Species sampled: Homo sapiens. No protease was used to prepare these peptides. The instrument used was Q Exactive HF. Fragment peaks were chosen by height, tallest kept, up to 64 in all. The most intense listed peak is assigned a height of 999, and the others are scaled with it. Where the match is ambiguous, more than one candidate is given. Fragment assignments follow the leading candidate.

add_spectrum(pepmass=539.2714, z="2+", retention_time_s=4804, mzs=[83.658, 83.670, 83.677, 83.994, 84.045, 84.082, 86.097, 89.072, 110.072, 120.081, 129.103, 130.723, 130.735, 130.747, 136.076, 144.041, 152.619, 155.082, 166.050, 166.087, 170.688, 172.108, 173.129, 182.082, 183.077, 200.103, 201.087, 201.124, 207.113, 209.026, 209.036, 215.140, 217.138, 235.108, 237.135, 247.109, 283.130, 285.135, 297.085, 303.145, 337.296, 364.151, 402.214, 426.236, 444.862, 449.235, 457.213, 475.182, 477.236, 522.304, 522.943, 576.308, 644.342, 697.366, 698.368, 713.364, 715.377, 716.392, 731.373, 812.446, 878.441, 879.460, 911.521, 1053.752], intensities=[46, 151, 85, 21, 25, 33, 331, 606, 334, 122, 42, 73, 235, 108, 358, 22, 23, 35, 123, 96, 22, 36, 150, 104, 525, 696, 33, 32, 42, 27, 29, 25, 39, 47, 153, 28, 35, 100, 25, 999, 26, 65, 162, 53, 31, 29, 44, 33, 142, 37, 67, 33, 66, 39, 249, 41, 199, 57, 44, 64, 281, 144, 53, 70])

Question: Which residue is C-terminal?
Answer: Residue: phenylalanine (F).

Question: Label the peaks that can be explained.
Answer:
303.145: y2
200.103: b2
183.077: b2-NH3
136.076: imm(Y)
110.072: imm(H)
86.097: imm(L/I)
878.441: y7
715.377: y6
402.214: y3
237.135: internal VH
477.236: internal YAEI
120.081: imm(F)
285.135: y2-H2O
166.087: y1
644.342: y5
364.151: internal YAE
235.108: internal YA
207.113: internal YA-CO
697.366: y6-H2O
172.108: a2
201.087: internal AE
84.045: imm(E-H2O)

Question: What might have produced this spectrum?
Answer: AQYAEIVHF
Reliability: secure

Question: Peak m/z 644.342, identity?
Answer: The annotation at m/z 644.342 is y5, which stands for the last 5 residues (EIVHF), charge 1+.

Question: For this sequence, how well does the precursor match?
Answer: Since the calculated m/z is 539.2718, the error works out to -0.8 ppm.

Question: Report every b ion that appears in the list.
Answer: b2.